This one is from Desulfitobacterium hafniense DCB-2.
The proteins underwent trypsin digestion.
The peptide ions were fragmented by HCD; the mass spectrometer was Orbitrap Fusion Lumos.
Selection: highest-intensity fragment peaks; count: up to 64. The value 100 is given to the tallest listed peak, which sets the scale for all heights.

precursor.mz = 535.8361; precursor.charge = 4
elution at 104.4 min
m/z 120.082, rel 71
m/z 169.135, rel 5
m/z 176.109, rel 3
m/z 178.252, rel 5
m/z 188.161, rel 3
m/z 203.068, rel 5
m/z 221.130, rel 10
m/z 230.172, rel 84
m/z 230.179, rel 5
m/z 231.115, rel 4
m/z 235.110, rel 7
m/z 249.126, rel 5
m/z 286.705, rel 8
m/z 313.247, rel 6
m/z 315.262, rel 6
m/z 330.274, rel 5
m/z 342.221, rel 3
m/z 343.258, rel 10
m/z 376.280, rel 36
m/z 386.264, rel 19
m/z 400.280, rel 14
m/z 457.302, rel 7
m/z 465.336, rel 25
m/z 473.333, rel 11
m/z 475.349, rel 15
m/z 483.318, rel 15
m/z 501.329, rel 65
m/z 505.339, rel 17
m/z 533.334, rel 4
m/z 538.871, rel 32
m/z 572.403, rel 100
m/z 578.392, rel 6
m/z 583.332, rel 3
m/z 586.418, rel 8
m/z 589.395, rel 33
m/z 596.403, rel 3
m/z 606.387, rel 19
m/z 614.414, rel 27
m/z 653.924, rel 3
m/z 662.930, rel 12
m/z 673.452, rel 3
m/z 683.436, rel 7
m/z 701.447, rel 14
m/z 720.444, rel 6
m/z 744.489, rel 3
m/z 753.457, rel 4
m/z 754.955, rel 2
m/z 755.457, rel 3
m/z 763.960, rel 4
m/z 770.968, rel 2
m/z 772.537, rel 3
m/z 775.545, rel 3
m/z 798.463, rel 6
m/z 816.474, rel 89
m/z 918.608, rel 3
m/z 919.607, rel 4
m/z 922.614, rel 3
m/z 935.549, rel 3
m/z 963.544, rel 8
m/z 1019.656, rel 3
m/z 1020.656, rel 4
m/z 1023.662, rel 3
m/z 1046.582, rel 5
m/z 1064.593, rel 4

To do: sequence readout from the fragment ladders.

The precursor's neutral mass is 2139.315 Da, given m/z 535.8361 and charge 4+.

y series, C-terminal end first, starting from the mass of water plus a proton (19.018):
y1 376.280: +357.262 = K(+229.16)
y2 475.349: +99.069 = V
y3 572.403: +97.054 = P
Step from the final y ion to the whole peptide (MH+): 1567.92 = residues left unassigned

b series, read from the N-terminus, starting from a proton (1.007):
b1 343.258: +342.251 = L/I with the terminal +229.16
b2 400.280: +57.022 = G
b3 501.329: +101.049 = T
b4 614.414: +113.085 = L/I
b5 701.447: +87.033 = S
b6 816.474: +115.027 = D
b7 963.544: +147.070 = F
b8 1064.593: +101.049 = T

From b 1064.593, y 572.403 and the neutral mass: 504.33 = a gap (could be F + K(+229.16), in either order)

Sequence with mass gaps: (tmt)-LGTLSDFT<504.33>PVK(tmt). Mass does not tell L from I, so L stands for either.

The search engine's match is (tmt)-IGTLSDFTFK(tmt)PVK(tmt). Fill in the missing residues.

Gap 504.33 -> FK(tmt) (504.326)
Peptide mass: 2139.291 Da (calculated).

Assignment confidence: 99%
Peaks accounted for: 572.40 [y3] | 816.47 [b6] | 230.17 [cleaved tag] | 120.08 [imm(F)] | 501.33 [b3] | 376.28 [y1] | 589.40 [y6^2] | 538.87 [y5^2] | 614.41 [b4] | 465.34 [y4^2] | 606.39 [int. TFK(tmt)] | 505.34 [int. FK(tmt)] | 483.32 [b3-18] | 475.35 [y2] | 701.45 [b5] | 400.28 [b2] | 662.93 [y7^2] | 473.33 [a3] | 221.13 [int. FT-28] | 343.26 [b1] | 963.54 [b7] | 586.42 [a4] | 286.71 [y3^2] | 683.44 [b5-18] | 720.44 [y8^2] | 798.46 [b6-18] | 315.26 [a1] | 1046.58 [b8-18] | 203.07 [int. SD] | 249.13 [int. FT] | 763.96 [y9^2] | 753.46 [int. FTFK(tmt)] | 231.12 [int. FT-18] | 1064.59 [b8] | 653.92 [y7-18^2] | 935.55 [a7] | 755.46 [y9-18^2 13C] | 596.40 [b4-18] | 673.45 [a5] | 754.96 [y9-18^2]